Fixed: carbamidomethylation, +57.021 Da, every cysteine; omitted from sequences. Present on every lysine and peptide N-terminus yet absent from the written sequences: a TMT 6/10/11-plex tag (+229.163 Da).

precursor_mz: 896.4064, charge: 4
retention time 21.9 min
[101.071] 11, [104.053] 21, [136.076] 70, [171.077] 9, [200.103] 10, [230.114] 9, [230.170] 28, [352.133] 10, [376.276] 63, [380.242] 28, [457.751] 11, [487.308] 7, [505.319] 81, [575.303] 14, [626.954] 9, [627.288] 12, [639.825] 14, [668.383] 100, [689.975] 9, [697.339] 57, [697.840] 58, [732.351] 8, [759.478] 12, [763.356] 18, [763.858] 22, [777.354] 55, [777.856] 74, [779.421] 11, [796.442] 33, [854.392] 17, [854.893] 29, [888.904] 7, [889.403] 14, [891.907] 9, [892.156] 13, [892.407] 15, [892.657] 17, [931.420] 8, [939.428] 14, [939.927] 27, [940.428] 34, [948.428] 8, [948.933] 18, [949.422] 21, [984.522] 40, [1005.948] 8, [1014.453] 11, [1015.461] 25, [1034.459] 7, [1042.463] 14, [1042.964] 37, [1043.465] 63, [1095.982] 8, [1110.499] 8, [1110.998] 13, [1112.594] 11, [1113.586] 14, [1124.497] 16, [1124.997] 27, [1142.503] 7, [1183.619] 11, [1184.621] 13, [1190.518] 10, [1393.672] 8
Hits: unidentified
Observed mass: 3581.596 Da

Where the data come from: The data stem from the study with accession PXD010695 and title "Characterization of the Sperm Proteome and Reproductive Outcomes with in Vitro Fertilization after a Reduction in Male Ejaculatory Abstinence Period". The specimen is from Homo sapiens. Proteins were subjected to digestion with trypsin. These are HCD spectra acquired on Orbitrap Fusion.